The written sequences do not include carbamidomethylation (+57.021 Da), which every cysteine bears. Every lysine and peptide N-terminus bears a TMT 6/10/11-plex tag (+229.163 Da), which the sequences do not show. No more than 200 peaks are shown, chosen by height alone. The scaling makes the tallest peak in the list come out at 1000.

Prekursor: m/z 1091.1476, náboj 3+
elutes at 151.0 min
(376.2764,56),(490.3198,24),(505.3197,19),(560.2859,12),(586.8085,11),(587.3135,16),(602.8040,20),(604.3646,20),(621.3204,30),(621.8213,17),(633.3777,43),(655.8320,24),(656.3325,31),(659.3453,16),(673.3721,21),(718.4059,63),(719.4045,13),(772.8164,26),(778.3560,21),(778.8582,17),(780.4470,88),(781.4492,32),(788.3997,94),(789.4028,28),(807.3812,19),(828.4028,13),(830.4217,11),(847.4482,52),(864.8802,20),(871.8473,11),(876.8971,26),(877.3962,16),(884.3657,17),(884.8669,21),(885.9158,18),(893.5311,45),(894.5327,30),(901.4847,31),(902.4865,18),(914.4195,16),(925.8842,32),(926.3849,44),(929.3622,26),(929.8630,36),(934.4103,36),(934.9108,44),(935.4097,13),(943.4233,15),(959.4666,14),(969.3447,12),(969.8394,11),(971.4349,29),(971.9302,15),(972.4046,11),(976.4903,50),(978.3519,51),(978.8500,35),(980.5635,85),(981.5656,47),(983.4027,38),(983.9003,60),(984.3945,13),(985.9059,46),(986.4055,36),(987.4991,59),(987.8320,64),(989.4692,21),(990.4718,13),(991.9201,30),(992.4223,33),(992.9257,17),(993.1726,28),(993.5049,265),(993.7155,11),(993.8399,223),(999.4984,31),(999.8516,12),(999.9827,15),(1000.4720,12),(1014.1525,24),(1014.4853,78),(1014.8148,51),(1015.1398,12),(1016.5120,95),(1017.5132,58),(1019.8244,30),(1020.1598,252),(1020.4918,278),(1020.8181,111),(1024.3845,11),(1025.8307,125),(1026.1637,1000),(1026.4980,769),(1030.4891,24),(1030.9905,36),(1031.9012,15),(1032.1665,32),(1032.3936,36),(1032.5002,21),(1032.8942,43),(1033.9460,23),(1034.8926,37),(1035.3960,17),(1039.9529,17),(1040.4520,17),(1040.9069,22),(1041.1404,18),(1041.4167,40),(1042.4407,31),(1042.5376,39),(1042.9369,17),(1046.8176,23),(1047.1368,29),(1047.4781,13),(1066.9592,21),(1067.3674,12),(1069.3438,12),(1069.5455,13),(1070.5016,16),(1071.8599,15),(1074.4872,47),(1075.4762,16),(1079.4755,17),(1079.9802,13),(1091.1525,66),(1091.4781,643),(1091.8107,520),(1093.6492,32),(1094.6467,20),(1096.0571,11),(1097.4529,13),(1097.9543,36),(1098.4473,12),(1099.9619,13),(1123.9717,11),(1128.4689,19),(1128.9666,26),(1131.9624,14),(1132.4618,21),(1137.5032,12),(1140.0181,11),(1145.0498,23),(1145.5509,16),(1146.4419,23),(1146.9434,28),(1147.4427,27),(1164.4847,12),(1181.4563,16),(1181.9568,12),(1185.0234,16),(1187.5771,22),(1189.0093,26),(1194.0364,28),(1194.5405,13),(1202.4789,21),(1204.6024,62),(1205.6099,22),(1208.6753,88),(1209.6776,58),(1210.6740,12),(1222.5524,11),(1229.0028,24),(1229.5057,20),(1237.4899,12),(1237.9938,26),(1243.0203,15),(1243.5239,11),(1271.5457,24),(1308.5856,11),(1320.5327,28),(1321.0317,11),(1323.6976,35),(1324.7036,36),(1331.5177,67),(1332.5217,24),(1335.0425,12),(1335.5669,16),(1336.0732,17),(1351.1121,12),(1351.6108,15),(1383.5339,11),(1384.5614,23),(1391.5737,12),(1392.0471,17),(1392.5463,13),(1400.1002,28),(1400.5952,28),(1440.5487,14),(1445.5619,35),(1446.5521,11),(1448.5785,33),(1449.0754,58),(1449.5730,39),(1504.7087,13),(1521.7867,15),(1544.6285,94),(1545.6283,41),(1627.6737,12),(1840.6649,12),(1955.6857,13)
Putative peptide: NSELDIDRS[Phospho]S[Phospho]FNT[Phospho]DDLSLFQEK
Assignment confidence: 0.98
Chemical formula: C125[13C]8H212N31[15N]2O56P3 | Theoretical neutral mass: 3270.4178 Da | Mass error: +1.0 ppm | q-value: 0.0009 | Source protein: Uncharacterized protein (PF3D7_1464500, Q8IKJ2) | Species: Plasmodium falciparum
Explained peaks: {"376.28": "y1", "505.32": "y2", "560.29": "b3", "586.81": "b8++", "587.31": "b8++ M+1", "621.32": "b9-H3PO4++", "621.82": "b9-H3PO4++ M+1", "633.38": "y3", "673.37": "b4", "778.36": "b11-H3PO4++", "778.86": "b11-H3PO4++ M+1", "780.45": "y4", "781.45": "y4 M+1", "788.40": "b5", "789.40": "b5 M+1", "884.37": "b12++", "884.87": "b12++ M+1", "893.53": "y5", "894.53": "y5 M+1", "901.48": "b6", "902.49": "b6 M+1", "925.88": "b13-H3PO4++", "926.38": "b13-H3PO4++ M+1", "980.56": "y6", "981.57": "y6 M+1", "983.40": "b14-H3PO4++", "983.90": "b14-H3PO4++ M+1", "984.39": "b14-H3PO4++ M+2", "1016.51": "b7", "1017.51": "b7 M+1", "1032.39": "b14++", "1032.89": "b14++ M+1", "1040.91": "b15-H3PO4++", "1041.42": "y14-H2O++", "1079.48": "y15-H3PO4++", "1079.98": "y15-H3PO4++ M+1", "1091.15": "prec+++", "1093.65": "y7", "1094.65": "y7 M+1", "1097.45": "b16-H3PO4++", "1128.47": "y15++", "1128.97": "y15++ M+1", "1146.44": "b16++", "1146.94": "b16++ M+1", "1147.44": "b16++ M+2", "1208.68": "y8", "1209.68": "y8 M+1", "1210.67": "y8 M+2", "1237.49": "b18-H2O++", "1237.99": "b18-NH3++", "1323.70": "y9", "1324.70": "y9 M+1", "1448.58": "b21++", "1449.08": "b21++ M+1", "1449.57": "b21++ M+2", "1504.71": "y10"}

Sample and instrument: The analysed material came from Plasmodium falciparum 3D7. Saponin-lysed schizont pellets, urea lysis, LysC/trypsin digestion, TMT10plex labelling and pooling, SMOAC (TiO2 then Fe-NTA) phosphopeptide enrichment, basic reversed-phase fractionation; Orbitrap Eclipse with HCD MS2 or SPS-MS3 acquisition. Experimental condition: strain: 3D7 DiCre PP7-HA:loxP; material: schizonts (saponin-lysed parasite pellet); medium: RPMI 1640 with Albumax II in human erythrocytes; extract: SMOAC phosphopeptide enrichment, basic reversed-phase fractionation; tmt channels: vehicle (DMSO) vs rapamycin-induced PP7 disruption, 5 each; fraction: fraction 4. The protein sample was treated with trypsin for digestion. The instrument was Orbitrap Eclipse, and the fragmentation method was CID.